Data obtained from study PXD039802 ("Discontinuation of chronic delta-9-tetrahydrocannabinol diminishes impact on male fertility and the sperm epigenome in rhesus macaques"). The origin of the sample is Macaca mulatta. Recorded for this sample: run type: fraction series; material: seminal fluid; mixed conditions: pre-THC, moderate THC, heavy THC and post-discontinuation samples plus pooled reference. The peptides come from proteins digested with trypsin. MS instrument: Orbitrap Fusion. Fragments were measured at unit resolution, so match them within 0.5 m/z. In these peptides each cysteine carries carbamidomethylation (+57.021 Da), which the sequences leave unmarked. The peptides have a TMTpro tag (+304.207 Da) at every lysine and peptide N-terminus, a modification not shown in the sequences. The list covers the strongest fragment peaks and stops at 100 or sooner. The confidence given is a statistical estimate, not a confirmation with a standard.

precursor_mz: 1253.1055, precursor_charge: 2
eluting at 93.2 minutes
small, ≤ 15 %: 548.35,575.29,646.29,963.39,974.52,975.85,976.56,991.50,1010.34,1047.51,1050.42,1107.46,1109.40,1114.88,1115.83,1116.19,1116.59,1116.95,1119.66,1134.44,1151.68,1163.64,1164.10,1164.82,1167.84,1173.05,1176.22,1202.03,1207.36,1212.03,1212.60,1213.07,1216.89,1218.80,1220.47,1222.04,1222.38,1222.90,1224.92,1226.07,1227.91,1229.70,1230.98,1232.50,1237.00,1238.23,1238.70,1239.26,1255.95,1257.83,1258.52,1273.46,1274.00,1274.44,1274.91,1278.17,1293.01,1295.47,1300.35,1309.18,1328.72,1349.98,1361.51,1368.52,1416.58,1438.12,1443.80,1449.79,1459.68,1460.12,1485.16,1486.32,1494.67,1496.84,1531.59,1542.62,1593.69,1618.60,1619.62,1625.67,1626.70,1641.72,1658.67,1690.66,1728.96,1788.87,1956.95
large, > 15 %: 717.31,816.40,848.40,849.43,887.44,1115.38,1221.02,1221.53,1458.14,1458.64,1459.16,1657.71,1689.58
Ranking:
- AAQAAVASYNM[+15.9949]GSN[+0.9840]SLYYFR (prob. 0.95)
Theoretical neutral mass: 2504.1967 Da
Cleavages seen: 11 of 19
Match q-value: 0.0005
Observed mass: 2504.196 Da
Residues whose order the peaks leave open: A1-Q3, N10-M11, S15-R20
Assignments:
848.40	y6
1657.71	b14
849.43	y6 13C
816.40	b6
1689.58	y14
887.44	b7
717.31	b5
1658.67	b14 13C
646.29	b4
963.39	y7
1618.60	y13
575.29	b3
1690.66	y14 13C
1119.66	b9-H2O
974.52	b8
1619.62	y13 13C
1368.52	y11
1107.46	y9
1542.62	b13
1050.42	y8
1531.59	y12